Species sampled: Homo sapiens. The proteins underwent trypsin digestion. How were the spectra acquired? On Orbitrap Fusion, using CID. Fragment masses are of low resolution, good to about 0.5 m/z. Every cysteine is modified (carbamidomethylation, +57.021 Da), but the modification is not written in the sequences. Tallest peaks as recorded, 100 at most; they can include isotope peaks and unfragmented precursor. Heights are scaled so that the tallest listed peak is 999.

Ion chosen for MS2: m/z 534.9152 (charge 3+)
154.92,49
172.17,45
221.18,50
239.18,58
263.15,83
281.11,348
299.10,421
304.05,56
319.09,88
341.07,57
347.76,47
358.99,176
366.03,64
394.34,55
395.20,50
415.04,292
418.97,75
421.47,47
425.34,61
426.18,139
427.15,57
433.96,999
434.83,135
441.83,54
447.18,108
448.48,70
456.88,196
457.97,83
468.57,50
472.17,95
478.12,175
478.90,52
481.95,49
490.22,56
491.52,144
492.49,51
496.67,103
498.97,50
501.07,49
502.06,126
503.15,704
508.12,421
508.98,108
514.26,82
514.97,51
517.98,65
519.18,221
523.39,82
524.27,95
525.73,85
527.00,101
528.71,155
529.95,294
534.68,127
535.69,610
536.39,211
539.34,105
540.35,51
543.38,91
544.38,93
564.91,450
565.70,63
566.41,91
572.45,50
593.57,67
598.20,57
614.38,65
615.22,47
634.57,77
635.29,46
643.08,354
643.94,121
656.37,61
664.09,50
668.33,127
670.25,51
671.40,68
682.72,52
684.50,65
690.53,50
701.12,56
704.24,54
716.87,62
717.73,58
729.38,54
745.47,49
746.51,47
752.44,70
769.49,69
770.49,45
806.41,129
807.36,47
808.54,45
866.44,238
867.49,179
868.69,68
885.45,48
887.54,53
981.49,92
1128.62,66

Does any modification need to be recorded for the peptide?
Yes, specifically oxidation on M3.

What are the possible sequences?
GNM[Oxidation]GVFDPTEIHNR (secure, 99%)

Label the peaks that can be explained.
b2	172.17
b3	319.09
b4-NH3	358.99
y3	426.18
y7 2+	433.96
a5	447.18
y12 3+	478.12
y8 2+	491.52
y4	539.34
y4 M+1	540.35
y9 2+	564.91
y10 2+	614.38
y11 2+	643.08
y5	668.33
y6	769.49
y7	866.44
y8	981.49
y9	1128.62